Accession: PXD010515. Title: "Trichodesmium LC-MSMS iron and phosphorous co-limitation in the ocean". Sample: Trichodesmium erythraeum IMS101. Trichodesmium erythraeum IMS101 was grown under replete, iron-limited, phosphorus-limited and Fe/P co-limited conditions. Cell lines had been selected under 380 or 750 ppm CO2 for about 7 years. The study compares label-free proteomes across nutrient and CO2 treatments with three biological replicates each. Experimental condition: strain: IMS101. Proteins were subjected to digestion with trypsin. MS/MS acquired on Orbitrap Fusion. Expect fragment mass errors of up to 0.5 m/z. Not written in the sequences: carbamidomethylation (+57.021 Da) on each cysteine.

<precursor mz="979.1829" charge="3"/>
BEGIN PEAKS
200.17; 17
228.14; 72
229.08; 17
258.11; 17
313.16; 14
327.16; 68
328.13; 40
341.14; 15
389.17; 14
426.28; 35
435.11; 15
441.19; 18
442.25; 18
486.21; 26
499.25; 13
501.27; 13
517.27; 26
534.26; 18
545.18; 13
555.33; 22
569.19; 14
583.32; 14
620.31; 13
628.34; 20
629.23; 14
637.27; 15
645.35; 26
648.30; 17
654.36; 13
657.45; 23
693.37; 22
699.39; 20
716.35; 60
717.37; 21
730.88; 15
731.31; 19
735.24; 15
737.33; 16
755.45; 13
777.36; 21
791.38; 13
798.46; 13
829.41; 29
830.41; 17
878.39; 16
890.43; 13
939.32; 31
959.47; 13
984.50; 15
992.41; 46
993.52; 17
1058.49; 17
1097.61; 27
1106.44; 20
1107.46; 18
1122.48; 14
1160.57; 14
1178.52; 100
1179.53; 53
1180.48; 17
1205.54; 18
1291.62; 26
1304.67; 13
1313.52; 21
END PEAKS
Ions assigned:
389.17: y3
517.27: y4
645.35: y5
716.35: y6
829.41: y7
992.41: y8
1178.52: y10
1291.62: y11
228.14: b2
327.16: b3
426.28: b4
555.33: b5
654.36: b6
755.45: b7
442.25: b8++
1097.61: b10
1313.52: b12
657.45: b12++
258.11: y2-H2O
499.25: y4-H2O
1160.57: y10-H2O
637.27: b6-NH3
737.33: b7-H2O
200.17: a2
717.37: y6 13C
830.41: y7 13C
993.52: y8 13C
1179.53: y10 13C
Candidate: INVVEVTKVDTDAM(+15.99)LIGEYIAQQLEK
Conf.: very high
Modified residues: oxidation on M14 | Monoisotopic mass: 2934.5260 Da | Share of listed intensity explained: 58% | Bond coverage: 17 of 25 | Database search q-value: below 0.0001 | Species: Trichodesmium erythraeum | Neutral mass: 2934.527 Da | Stretches of unproven order: I1-N2, V9-D10, T11-D12, A13-L15, G17-E18, L24-K26